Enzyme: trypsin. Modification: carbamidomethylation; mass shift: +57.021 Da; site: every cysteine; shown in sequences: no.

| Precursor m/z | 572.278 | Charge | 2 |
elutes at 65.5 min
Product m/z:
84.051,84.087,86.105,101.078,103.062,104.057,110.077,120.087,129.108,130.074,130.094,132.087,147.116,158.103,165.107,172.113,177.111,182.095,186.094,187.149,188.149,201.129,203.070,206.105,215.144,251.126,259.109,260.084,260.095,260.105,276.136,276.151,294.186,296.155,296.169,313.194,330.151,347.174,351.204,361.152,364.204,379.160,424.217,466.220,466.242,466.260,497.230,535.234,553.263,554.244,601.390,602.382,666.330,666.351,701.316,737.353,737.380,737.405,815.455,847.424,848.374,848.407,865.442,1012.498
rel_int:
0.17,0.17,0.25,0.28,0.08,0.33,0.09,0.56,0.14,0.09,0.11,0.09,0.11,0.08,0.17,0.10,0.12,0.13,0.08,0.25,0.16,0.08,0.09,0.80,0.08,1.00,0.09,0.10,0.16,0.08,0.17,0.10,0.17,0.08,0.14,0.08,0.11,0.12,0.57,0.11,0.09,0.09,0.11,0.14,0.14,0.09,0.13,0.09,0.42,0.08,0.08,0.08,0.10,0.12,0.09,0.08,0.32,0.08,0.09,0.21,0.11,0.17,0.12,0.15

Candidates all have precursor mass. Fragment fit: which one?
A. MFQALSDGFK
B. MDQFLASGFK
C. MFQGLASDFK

A
Count of matched b and y ions: 9 for A, 4 for B and 5 for C.

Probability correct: 99%
Peak annotations: [(147.116, "y1"), (294.186, "y2"), (351.204, "y3"), (466.220, "y4"), (553.263, "y5"), (666.351, "y6"), (737.380, "y7"), (865.442, "y8"), (1012.498, "y9"), (535.234, "y5-H2O"), (847.424, "y8-H2O"), (848.407, "y8-NH3"), (424.217, "y8-H2O++"), (251.126, "a2"), (260.084, "int SDG"), (347.174, "int FQA")]